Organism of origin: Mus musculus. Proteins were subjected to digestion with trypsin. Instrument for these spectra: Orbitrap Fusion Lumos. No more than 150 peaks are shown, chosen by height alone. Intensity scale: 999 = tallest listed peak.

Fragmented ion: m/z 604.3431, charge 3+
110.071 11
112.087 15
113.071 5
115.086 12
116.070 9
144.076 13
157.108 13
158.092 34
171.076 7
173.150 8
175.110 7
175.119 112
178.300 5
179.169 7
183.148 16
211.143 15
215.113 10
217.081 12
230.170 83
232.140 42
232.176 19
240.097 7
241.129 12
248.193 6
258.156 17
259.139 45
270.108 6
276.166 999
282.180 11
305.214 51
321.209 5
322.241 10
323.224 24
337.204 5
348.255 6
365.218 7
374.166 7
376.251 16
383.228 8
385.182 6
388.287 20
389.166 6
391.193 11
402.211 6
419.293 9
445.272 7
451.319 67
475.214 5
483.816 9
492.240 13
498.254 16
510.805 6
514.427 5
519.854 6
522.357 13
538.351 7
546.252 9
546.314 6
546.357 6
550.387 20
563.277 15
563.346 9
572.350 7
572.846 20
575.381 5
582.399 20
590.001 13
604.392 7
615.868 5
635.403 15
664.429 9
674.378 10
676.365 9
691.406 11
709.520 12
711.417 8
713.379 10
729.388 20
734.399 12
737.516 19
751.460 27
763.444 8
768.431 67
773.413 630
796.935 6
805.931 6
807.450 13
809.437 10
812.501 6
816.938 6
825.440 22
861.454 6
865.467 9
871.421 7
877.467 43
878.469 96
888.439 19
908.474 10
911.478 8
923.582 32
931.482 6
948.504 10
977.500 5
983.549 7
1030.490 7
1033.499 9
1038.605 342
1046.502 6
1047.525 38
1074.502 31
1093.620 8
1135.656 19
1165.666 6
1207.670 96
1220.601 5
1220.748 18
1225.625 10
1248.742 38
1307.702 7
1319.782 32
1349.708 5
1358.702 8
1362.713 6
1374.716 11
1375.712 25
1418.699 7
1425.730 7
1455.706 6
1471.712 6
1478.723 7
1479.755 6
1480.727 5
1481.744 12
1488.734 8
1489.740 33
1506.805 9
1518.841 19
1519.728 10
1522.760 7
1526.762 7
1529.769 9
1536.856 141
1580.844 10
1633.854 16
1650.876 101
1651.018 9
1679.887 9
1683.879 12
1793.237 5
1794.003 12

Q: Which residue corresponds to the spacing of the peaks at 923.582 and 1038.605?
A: The gap is 115.023, which matches aspartate (D), residue mass 115.027.

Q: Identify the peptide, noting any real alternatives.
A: [TMTpro]-K[TMTpro]GEDPLATDTR 99%

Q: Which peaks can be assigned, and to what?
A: 175.119 is y1; 276.166 is y2; 391.193 is y3; 492.240 is y4; 563.277 is y5; 676.365 is y6; 773.413 is y7; 888.439 is y8; 1074.502 is y10; 737.516 is b1; 923.582 is b3; 1038.605 is b4; 1135.656 is b5; 1248.742 is b6; 1319.782 is b7; 768.431 is b9++; 157.108 is y1-H2O; 158.092 is y1-NH3; 258.156 is y2-H2O; 259.139 is y2-NH3; 374.166 is y3-NH3; 475.214 is y4-NH3; 546.252 is y5-NH3; 871.421 is y8-NH3; 510.805 is b4-H2O++; 615.868 is b6-H2O++; 709.520 is a1; 1220.748 is a6; 183.148 is internal PL-CO; 211.143 is internal PL; 217.081 is internal TD; 282.180 is internal PLA; 383.228 is internal PLAT; 389.166 is internal ATDT; 498.254 is internal PLATD; 112.087 is immonium R-NH3; 305.214 is cleaved tag

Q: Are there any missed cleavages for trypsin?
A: Yes: after K1 (1 in all).

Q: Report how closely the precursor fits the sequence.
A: The calculated m/z is 604.3433, so the error is -0.4 ppm.

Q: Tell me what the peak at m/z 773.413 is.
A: You are looking at y7 at m/z 773.413, which corresponds to the last 7 residues (PLATDTR), charge 1+.

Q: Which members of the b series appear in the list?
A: b1, b3, b4, b5, b6, b7 and b9.